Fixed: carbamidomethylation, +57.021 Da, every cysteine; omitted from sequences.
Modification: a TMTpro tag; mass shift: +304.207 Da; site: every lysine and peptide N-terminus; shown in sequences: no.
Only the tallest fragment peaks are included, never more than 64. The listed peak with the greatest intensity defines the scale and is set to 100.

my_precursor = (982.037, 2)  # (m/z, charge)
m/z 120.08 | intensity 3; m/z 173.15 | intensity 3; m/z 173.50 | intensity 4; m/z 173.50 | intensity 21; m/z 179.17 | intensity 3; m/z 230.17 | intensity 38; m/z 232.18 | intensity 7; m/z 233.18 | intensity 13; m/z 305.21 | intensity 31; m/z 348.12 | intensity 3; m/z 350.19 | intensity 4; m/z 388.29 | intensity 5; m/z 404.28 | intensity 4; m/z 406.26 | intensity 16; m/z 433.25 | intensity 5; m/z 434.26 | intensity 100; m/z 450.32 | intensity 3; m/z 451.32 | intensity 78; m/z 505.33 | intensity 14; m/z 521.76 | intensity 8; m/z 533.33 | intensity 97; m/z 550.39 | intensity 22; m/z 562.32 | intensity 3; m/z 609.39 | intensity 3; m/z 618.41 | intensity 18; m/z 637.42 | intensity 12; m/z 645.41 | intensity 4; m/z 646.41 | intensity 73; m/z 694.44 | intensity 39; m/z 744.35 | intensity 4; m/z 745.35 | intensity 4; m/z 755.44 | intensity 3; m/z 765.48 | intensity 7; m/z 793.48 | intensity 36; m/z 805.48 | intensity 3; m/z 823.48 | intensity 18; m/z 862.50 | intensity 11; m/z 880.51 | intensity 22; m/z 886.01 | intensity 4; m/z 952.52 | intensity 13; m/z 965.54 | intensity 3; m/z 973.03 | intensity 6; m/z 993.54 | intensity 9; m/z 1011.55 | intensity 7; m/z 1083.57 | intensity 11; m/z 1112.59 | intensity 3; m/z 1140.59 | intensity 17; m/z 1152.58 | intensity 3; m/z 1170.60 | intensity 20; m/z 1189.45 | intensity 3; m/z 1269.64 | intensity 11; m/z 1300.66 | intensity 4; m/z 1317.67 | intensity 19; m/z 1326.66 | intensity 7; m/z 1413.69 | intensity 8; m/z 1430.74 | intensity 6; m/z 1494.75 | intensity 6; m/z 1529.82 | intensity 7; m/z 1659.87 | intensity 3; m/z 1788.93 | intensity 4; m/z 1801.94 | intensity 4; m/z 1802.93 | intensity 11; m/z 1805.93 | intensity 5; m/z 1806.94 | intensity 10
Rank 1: EVIFSMEEGSVK
Assignment confidence: 0.99
Elemental formula: C75[13C]14H145N15[15N]4O27S
Calculated monoisotopic mass: 1962.0629 Da
From protein: Echinoderm microtubule-associated protein-like 2 (Eml2, Q6P6T4)
Taxon: Rattus norvegicus
Stretches of unproven order: none
Matched peaks:
m/z 120.08 | intensity 3 | assignment imm F; m/z 173.15 | intensity 3 | assignment n/a; m/z 173.50 | intensity 4 | assignment n/a; m/z 173.50 | intensity 21 | assignment n/a; m/z 179.17 | intensity 3 | assignment n/a; m/z 230.17 | intensity 38 | assignment n/a; m/z 232.18 | intensity 7 | assignment n/a; m/z 233.18 | intensity 13 | assignment n/a; m/z 305.21 | intensity 31 | assignment whole tag; m/z 348.12 | intensity 3 | assignment int. SME; m/z 350.19 | intensity 4 | assignment n/a; m/z 388.29 | intensity 5 | assignment n/a; m/z 404.28 | intensity 4 | assignment n/a; m/z 406.26 | intensity 16 | assignment a1; m/z 433.25 | intensity 5 | assignment n/a; m/z 434.26 | intensity 100 | assignment b1; m/z 450.32 | intensity 3 | assignment n/a; m/z 451.32 | intensity 78 | assignment y1; m/z 505.33 | intensity 14 | assignment a2; m/z 521.76 | intensity 8 | assignment n/a; m/z 533.33 | intensity 97 | assignment b2; m/z 550.39 | intensity 22 | assignment y2; m/z 562.32 | intensity 3 | assignment n/a; m/z 609.39 | intensity 3 | assignment n/a; m/z 618.41 | intensity 18 | assignment a3; m/z 637.42 | intensity 12 | assignment y3; m/z 645.41 | intensity 4 | assignment n/a; m/z 646.41 | intensity 73 | assignment b3; m/z 694.44 | intensity 39 | assignment y4; m/z 744.35 | intensity 4 | assignment n/a; m/z 745.35 | intensity 4 | assignment n/a; m/z 755.44 | intensity 3 | assignment n/a; m/z 765.48 | intensity 7 | assignment a4; m/z 793.48 | intensity 36 | assignment b4; m/z 805.48 | intensity 3 | assignment y5-H2O; m/z 823.48 | intensity 18 | assignment y5; m/z 862.50 | intensity 11 | assignment b5-H2O; m/z 880.51 | intensity 22 | assignment b5; m/z 886.01 | intensity 4 | assignment n/a; m/z 952.52 | intensity 13 | assignment y6; m/z 965.54 | intensity 3 | assignment n/a; m/z 973.03 | intensity 6 | assignment parent-H2O^2; m/z 993.54 | intensity 9 | assignment b6-H2O; m/z 1011.55 | intensity 7 | assignment b6; m/z 1083.57 | intensity 11 | assignment y7; m/z 1112.59 | intensity 3 | assignment a7; m/z 1140.59 | intensity 17 | assignment b7; m/z 1152.58 | intensity 3 | assignment y8-H2O; m/z 1170.60 | intensity 20 | assignment y8; m/z 1189.45 | intensity 3 | assignment n/a; m/z 1269.64 | intensity 11 | assignment b8; m/z 1300.66 | intensity 4 | assignment n/a; m/z 1317.67 | intensity 19 | assignment y9; m/z 1326.66 | intensity 7 | assignment b9; m/z 1413.69 | intensity 8 | assignment b10; m/z 1430.74 | intensity 6 | assignment y10; m/z 1494.75 | intensity 6 | assignment b11-H2O; m/z 1529.82 | intensity 7 | assignment y11; m/z 1659.87 | intensity 3 | assignment n/a; m/z 1788.93 | intensity 4 | assignment n/a; m/z 1801.94 | intensity 4 | assignment n/a; m/z 1802.93 | intensity 11 | assignment n/a; m/z 1805.93 | intensity 5 | assignment n/a; m/z 1806.94 | intensity 10 | assignment n/a

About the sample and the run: The analysed material came from Rattus norvegicus. Experimental condition: material: whole brain. Peptides were produced with trypsin as the protease. Run on Orbitrap Fusion, fragmented with HCD.